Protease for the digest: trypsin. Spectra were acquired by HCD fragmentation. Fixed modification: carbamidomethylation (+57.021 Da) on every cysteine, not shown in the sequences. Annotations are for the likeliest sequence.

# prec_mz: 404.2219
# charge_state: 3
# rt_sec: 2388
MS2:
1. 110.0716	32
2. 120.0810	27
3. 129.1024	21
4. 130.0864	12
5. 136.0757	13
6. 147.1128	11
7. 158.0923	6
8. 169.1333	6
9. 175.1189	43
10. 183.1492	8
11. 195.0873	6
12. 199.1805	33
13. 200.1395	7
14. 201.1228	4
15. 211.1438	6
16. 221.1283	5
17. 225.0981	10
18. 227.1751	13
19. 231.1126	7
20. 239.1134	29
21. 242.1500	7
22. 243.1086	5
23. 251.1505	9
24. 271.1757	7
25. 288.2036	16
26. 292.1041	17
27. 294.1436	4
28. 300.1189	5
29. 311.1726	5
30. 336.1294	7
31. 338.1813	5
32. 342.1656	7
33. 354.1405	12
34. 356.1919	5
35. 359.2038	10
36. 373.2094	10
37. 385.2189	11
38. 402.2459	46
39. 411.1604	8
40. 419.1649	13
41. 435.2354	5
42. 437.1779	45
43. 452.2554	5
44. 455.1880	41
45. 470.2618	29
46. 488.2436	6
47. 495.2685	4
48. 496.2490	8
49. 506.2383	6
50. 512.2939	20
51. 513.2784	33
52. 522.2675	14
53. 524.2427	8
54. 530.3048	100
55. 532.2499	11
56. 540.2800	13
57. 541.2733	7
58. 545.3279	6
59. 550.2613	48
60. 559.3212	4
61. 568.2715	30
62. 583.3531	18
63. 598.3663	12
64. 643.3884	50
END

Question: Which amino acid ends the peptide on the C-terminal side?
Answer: Arginine [R].

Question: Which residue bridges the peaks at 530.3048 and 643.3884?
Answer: Delta = 113.0836; match: leucine or isoleucine (L/I) (residue mass 113.0841).

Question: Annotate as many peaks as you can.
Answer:
175.1189: y1
288.2036: y2
402.2459: y3
530.3048: y4
643.3884: y5
239.1134: b2
354.1405: b3
455.1880: b4
568.2715: b5
158.0923: y1-NH3
271.1757: y2-NH3
385.2189: y3-NH3
512.2939: y4-H2O
513.2784: y4-NH3
336.1294: b3-H2O
437.1779: b4-H2O
550.2613: b5-H2O
540.2800: a5
199.1805: internal II-CO
227.1751: internal II
242.1500: internal IQ
243.1086: internal QN
356.1919: internal IQN
110.0716: immonium H

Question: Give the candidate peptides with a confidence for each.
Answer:
* HTDTIIQNIR, probability 0.99

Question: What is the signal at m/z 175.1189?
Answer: m/z: 175.1189 | Ion: y1 | Description: the last residue (R), charge 1+